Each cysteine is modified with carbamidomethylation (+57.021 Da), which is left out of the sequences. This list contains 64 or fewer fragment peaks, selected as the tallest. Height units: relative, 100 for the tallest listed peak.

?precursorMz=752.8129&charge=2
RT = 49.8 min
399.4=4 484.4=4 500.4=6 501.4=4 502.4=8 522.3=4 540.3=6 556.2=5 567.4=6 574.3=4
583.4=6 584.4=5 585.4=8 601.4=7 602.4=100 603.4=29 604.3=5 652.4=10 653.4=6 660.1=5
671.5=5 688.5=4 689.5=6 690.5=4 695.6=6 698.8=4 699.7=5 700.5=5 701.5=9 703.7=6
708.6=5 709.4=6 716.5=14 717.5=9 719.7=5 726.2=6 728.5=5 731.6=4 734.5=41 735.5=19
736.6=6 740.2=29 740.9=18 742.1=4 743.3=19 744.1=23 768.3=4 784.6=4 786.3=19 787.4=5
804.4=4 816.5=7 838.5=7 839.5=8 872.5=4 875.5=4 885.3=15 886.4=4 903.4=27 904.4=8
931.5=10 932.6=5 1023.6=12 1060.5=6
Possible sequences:
- EGEEEDDVPMAQR (99%)
Mods: none
Chemical formula: C59H93N17O27S
Calculated mass: 1503.6148 Da
Bond coverage: 5 of 12
Observed mass: 1503.611 Da
Stretches of unproven order: E1-E4, P9-R13
Peak assignments: 602.4 = y_5 | 701.5 = y_6 | 816.5 = y_7 | 931.5 = y_8 | 1060.5 = y_9 | 574.3 = b_5 | 804.4 = b_7 | 903.4 = b_8 | 585.4 = y_5-NH3 | 556.2 = b_5-H2O | 786.3 = b_7-H2O | 885.3 = b_8-H2O | 744.1 = p-H2O^2+ | 603.4 = y_5 M+1 | 787.4 = b_7-H2O M+1 | 886.4 = b_8-H2O M+1 | 904.4 = b_8 M+1 | 932.6 = y_8 M+1

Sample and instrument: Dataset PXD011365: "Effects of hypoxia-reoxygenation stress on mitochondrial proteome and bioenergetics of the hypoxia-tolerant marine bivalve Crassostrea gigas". Biological source: Magallana gigas. Recorded for this sample: material: gill mitochondria; extract: phosphoprotein-enriched mitochondrial proteins. The peptides result from digestion with trypsin. Fragmentation was done with CID. The fragment scans are low resolution (about ±0.5 m/z).